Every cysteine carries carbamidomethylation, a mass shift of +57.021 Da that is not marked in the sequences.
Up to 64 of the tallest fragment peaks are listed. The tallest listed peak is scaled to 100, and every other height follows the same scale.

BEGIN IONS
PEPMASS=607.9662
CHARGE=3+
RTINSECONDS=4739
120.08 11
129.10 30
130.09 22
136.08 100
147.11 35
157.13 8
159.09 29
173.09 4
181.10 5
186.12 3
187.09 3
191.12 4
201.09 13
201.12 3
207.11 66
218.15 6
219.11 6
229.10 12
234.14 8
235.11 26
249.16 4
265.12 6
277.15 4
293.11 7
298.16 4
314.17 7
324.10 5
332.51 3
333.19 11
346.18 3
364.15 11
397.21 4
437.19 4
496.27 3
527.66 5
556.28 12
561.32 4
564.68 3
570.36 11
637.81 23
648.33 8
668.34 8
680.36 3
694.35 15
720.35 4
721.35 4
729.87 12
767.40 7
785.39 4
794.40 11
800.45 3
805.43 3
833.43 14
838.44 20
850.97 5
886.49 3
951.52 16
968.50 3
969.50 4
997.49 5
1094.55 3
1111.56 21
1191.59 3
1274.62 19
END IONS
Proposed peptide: AYEAIYCLAVRDYSK
Est. probability: 0.99
Other possibilities: none in contention
Chemical formula: C82H124N20O25S
Bond coverage: 12 of 14
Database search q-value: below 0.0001
Measured neutral mass: 1820.877 Da
Fragment ions:
136.08	immonium Y
207.11	a2
147.11	y1
129.10	y1-H2O
235.11	b2
637.81	y10++
130.09	y1-NH3
1111.56	y9
838.44	y7
1274.62	y10
951.52	y8
694.35	y11++
201.09	internal-EA
729.87	y12++
556.28	y9++
364.15	b3
794.40	y13++
668.34	y5
234.14	y2
767.40	y6
314.17	internal-EAI
293.11	internal-YE
265.12	internal-YE-CO
324.10	internal-YC
277.15	internal-IY
249.16	internal-IY-CO
397.21	y3
785.39	y13-H2O++
437.19	internal-IYC
173.09	internal-EA-CO

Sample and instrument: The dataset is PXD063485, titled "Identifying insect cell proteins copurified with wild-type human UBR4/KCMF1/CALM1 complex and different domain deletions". The sample analysed here came from Trichoplusia ni. The sample: strain: High Five cells; material: purified recombinant human UBR4/KCMF1/CALM1 complex with copurified insect proteins; extract: HisTrap affinity and size-exclusion purification. The digesting enzyme was trypsin. Instrument used: Orbitrap Exploris 480. Fragmentation used: HCD.